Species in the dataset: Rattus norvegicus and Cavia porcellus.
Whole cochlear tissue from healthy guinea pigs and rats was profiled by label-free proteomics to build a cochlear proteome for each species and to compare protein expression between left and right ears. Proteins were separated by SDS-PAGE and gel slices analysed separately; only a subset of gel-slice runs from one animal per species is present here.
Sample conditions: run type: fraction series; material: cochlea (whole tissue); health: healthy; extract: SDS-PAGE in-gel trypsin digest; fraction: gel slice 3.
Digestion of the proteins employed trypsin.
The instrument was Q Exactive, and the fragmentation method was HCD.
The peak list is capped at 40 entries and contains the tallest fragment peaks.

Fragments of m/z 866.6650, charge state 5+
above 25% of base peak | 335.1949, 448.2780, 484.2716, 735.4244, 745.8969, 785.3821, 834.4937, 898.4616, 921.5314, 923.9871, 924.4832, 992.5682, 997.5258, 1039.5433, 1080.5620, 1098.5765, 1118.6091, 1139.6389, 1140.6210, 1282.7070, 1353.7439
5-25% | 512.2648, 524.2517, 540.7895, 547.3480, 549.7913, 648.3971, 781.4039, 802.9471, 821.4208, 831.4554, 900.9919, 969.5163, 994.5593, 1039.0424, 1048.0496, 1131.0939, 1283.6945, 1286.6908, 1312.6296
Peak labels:
ion	m/z
y3	335.19
y4	448.28
y5	547.35
y6	648.40
y7	735.42
y8	834.49
y9	921.53
y10	992.57
y11	1139.64
y12	1286.69
y17^2+	900.99
y18^2+	969.52
b4	512.26
b6	785.38
b7	898.46
b8	997.53
b9	1098.58
b9^2+	549.79
b11	1282.71
b12	1353.74
b13^2+	745.90
b17^2+	923.99
b19^2+	1048.05
b9-18	1080.56
b9-18^2+	540.79
b19-18^2+	1039.04
b19-17^2+	1039.54
b21-18^2+	1131.09
a4	484.27
b17^2+ isotope	924.48
Proposed peptide: FLNHC[Carbamidomethyl]LLVTLAAHLGADFTPSIHASLDKFFASVSTVLTSK, probability 0.99
Modified residues: carbamidomethylation on C5 | Theoretical neutral mass: 4328.2668 Da | Precursor error: +5.0 ppm | Intensity explained: 83% | Bonds covered: 22 of 39 | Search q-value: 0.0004 | Taxon: Cavia porcellus | Observed mass: 4328.289 Da | Residues whose order the peaks leave open: F1-H4, C5-L6, L10-A11, L14-D17, F18-T19, P20-I22, A24-K28, T38-K40